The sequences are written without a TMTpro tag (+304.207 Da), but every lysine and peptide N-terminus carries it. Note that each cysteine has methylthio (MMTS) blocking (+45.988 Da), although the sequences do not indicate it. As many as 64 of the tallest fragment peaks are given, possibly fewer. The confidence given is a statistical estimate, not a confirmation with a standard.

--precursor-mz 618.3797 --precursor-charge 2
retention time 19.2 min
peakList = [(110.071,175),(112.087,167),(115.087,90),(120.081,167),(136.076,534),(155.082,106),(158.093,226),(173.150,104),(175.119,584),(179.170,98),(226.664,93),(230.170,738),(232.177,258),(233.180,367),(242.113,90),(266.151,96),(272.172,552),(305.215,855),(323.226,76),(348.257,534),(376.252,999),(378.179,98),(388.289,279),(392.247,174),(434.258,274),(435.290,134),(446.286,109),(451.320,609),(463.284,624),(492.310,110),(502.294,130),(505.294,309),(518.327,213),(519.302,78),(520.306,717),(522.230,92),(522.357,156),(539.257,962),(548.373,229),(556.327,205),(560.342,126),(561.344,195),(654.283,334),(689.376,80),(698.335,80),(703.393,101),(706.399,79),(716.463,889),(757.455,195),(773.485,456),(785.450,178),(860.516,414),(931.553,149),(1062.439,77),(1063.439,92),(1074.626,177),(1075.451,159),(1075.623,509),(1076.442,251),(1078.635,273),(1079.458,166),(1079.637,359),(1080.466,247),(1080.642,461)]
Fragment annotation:
451.320 y1+
522.357 y2+
716.463 y4+
773.485 y5+
860.516 y6+
376.252 b1+
463.284 b2+
520.306 b3+
785.450 b6+
502.294 b3-H2O+
348.257 a1+
435.290 a2+
492.310 a3+
757.455 a6+
242.113 int SGP
266.151 int PPA
305.215 cleaved tag
Peptide matches:
1. ASGPPAK 95%
Formula: C43[13C]14H96N10[15N]4O15 | Calculated mass: 1234.7531 Da | Explained intensity: 39% | Bond coverage: 5 of 6 | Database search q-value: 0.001 | Order not fixed by the main ion series: none

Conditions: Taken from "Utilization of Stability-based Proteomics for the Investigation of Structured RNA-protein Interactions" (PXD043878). The sample was obtained from Homo sapiens. Conditions of this sample: strain: LNCaP; material: nuclear lysate. Proteins were digested with trypsin. Spectra were recorded on Orbitrap Exploris 480 using HCD fragmentation.